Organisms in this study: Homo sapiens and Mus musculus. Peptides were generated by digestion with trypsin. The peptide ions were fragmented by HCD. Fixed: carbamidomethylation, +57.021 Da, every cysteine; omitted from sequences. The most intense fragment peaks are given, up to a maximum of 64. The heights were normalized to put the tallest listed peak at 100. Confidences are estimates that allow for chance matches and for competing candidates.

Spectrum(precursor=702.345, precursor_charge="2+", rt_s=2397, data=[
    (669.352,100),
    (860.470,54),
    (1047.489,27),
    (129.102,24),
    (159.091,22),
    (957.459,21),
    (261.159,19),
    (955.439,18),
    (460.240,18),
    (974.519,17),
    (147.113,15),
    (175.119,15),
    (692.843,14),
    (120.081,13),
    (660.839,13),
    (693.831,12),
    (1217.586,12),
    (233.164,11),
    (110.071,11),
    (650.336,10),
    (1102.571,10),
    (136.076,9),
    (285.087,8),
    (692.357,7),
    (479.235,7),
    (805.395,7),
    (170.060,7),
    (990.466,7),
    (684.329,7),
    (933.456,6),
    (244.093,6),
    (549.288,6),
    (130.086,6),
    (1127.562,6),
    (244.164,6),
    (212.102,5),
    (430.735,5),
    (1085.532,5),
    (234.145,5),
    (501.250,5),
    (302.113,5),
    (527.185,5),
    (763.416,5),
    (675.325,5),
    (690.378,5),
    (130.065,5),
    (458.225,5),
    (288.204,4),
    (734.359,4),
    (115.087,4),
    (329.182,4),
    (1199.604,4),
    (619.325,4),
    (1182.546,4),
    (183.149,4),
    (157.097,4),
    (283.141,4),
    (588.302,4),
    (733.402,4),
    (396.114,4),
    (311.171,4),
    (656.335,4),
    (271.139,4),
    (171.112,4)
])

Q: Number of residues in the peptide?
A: Residue count: 12.

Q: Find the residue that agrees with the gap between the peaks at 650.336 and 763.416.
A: Difference 113.080, in line with leucine or isoleucine (L/I) (residue mass 113.084).

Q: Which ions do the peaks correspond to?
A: 129.102 = y1-H2O, 130.086 = y1-NH3, 147.113 = y1, 159.091 = imm(W), 302.113 = b2, 430.735 = y8^2+, 527.185 = b4-NH3, 549.288 = y5, 650.336 = y6, 693.831 = prec-NH3^2+, 763.416 = y7, 860.470 = y8, 974.519 = y9, 1085.532 = y10-NH3, 1102.571 = y10, 1199.604 = y11-H2O, 1217.586 = y11

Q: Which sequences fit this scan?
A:
1. WDQNPLTSESVK	high, 99%